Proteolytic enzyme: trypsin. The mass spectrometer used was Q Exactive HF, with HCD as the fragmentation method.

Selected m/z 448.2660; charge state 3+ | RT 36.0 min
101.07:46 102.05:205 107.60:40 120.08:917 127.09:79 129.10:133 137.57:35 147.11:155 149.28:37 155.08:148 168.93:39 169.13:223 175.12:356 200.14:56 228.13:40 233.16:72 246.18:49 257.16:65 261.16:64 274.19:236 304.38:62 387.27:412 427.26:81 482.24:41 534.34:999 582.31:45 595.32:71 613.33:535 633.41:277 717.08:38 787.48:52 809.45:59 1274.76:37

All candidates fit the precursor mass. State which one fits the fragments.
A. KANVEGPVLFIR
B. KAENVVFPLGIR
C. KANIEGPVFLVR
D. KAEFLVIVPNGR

Candidate C, KANIEGPVFLVR. Tally of matched b and y ions: 2 for A, 2 for B, 10 for C and 2 for D.

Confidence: near certain, 99%
Assignments:
imm(E)	102.05
imm(F)	120.08
int. GP-CO	127.09
int. GP	155.08
y1+	175.12
b2+	200.14
int. NI	228.13
int. FL-CO	233.16
y2-NH3+	257.16
int. FL	261.16
y2+	274.19
y3+	387.27
b4+	427.26
y4+	534.34
b6-H2O+	595.32
b6+	613.33
y5+	633.41
y7+	787.48
b8+	809.45